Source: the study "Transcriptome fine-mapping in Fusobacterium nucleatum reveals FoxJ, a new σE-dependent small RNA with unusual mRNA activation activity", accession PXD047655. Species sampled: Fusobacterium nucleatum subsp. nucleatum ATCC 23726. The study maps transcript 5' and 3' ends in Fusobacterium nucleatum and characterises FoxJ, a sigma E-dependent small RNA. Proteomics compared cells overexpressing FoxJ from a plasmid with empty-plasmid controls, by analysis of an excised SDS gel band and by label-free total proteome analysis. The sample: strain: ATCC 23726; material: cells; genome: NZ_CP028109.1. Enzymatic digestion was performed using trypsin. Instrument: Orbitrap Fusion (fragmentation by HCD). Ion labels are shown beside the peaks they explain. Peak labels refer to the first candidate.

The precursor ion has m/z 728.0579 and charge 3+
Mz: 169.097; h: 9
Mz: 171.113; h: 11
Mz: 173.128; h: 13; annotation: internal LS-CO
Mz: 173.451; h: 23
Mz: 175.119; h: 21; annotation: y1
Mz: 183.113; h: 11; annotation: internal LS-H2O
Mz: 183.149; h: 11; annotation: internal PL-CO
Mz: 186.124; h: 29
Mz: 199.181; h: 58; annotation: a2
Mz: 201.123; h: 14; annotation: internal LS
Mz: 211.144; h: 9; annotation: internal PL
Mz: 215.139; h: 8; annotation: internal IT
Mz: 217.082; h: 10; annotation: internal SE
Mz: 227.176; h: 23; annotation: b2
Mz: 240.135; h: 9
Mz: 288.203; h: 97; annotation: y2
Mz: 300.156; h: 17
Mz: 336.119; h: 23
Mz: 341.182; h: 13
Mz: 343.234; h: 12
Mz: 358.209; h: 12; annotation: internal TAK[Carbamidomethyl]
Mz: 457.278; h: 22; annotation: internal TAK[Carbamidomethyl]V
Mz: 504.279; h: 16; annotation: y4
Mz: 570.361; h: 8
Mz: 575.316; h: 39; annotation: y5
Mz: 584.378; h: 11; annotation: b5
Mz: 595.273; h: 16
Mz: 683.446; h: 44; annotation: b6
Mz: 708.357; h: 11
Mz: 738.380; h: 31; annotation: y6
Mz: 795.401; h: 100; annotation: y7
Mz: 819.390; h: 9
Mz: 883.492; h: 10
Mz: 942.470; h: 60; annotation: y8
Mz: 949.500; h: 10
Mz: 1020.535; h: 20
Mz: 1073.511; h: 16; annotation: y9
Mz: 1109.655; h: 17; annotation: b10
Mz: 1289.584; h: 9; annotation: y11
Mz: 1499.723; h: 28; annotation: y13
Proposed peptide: IITAK[Carbamidomethyl]VPLSEMFGYATDLR
Est. probability: 0.40
Not ruled out: [Carbamidomethyl]-IITAKVPLSEMFGYATDLR 0.35
Too few site-determining ions to place the modification firmly.
Neutral mass: 2181.152 Da